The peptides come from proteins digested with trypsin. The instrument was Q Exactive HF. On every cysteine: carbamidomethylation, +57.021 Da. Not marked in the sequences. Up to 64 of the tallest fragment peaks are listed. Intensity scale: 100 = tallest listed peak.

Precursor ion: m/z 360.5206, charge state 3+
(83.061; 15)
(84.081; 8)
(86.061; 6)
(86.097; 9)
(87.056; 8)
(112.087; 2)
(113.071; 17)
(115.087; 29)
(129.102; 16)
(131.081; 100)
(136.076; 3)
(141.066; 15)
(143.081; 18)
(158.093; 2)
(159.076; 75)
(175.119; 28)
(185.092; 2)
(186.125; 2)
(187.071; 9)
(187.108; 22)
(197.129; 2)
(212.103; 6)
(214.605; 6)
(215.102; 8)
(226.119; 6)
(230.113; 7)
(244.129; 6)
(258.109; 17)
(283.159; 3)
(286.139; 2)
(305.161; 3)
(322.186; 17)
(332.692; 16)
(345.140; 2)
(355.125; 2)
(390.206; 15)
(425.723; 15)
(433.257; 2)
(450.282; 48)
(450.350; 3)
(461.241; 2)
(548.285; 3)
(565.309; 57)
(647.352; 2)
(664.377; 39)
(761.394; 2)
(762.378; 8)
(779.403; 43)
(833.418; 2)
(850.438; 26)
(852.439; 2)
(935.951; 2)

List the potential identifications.
* ASAADVDKFR [99%]

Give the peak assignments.
131.081 [a2]; 159.076 [b2]; 565.309 [y4]; 450.282 [y3]; 779.403 [y6]; 664.377 [y5]; 115.087 [AA-CO internal]; 175.119 [y1]; 850.438 [y7]; 187.108 [DV-CO internal]; 143.081 [AA internal]; 258.109 [AAD internal]; 322.186 [y2]; 332.692 [y5 2+]; 425.723 [y7 2+]; 141.066 [b2-H2O]; 390.206 [y6 2+]; 187.071 [AD internal]; 84.081 [K-NH3 immonium]; 762.378 [y6-NH3]; 215.102 [DV internal]; 230.113 [b3]; 244.129 [DK internal]; 212.103 [b3-H2O]; 548.285 [y4-NH3]; 305.161 [y2-NH3]; 283.159 [y4 2+]; 461.241 [y8 2+]; 345.140 [SAAD internal]; 112.087 [R-NH3 immonium]; 647.352 [y5-NH3]; 761.394 [y6-H2O]; 433.257 [y3-NH3]; 833.418 [y7-NH3]; 158.093 [y1-NH3]; 286.139 [ADV internal]

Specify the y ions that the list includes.
y1, y2, y3, y4, y5, y6, y7 and y8.